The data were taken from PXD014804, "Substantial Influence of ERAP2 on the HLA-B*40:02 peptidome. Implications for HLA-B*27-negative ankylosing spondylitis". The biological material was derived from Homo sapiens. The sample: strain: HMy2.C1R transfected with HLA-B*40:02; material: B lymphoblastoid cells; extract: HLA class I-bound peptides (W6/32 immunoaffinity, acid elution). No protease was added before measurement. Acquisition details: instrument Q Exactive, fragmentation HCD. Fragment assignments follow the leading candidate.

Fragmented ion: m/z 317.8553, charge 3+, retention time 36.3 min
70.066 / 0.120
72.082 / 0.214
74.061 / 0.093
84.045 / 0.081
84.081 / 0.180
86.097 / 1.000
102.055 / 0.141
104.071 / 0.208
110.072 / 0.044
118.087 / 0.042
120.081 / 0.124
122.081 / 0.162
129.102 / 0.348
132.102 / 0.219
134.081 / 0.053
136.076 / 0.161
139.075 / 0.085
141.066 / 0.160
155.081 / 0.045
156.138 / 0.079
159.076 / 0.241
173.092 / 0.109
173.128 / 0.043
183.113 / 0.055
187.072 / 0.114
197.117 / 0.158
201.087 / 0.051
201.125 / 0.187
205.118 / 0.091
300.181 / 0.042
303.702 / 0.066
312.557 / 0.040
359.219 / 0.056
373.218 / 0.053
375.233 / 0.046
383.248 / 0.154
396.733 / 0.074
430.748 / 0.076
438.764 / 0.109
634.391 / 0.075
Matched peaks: 132.102 is y1, 383.248 is y6++, 187.072 is b2, 438.764 is y7-H2O++, 159.076 is a2, 74.061 is imm(T), 84.045 is imm(E-H2O), 84.081 is imm(K-NH3), 86.097 is imm(L/I), 102.055 is imm(E), 136.076 is imm(Y)
Suggested sequence: GEYKKTLL (confidence 70%)